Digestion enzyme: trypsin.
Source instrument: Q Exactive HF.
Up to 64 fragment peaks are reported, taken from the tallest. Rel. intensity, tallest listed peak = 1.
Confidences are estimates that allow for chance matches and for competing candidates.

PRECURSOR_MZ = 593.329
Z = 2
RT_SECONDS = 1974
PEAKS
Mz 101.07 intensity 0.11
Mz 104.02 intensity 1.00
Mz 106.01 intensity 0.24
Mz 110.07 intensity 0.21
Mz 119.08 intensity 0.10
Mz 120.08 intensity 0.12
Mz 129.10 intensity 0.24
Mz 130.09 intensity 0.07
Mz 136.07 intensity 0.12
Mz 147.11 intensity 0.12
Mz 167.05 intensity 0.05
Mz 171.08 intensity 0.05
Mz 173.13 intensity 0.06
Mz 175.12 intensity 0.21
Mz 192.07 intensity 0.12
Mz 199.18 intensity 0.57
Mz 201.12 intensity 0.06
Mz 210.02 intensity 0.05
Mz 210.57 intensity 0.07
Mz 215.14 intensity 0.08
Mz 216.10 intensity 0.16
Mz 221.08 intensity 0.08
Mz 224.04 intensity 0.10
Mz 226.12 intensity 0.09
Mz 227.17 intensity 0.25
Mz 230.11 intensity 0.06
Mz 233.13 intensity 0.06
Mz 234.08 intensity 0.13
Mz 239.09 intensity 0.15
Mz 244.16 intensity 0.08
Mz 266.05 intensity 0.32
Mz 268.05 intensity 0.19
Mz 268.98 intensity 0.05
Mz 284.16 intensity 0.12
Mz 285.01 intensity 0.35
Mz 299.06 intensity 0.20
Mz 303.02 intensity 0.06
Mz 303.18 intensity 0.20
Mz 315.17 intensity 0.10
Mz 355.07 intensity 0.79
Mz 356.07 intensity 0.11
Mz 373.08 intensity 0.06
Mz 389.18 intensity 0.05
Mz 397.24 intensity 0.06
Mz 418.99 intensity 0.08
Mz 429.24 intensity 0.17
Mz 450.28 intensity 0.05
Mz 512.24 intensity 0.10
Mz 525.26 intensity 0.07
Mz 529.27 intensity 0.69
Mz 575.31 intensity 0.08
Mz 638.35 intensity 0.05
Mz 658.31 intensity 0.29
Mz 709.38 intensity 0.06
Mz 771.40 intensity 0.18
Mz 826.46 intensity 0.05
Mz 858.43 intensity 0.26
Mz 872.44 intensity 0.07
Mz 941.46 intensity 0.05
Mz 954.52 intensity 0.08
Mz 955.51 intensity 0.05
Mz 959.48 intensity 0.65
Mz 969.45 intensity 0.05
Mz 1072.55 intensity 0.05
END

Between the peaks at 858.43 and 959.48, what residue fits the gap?
The gap comes to 101.05. The residue that fits is threonine (T), residue mass 101.05.

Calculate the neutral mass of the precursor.
Neutral mass: 1184.643 Da; formula: (m/z − 1.00728) × 2.

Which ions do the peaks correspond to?
y1 (175.12); y2 (303.18); y4 (529.27); y5 (658.31); y6 (771.40); y7 (858.43); y8 (959.48); b2 (227.17); y4-NH3 (512.24); y8-H2O (941.46); b4-H2O (397.24); a2 (199.18); imm Q (101.07)

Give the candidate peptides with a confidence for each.
LLTSLEPEQR
Estimated confidence: 99%
Alternative assignments: -

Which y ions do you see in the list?
y1, y2, y4, y5, y6, y7 and y8.

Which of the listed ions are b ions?
b2.

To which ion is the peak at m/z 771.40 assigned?
It is y6 at m/z 771.40: the last 6 residues (LEPEQR), charge 1+.

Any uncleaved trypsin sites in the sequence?
No missed sites.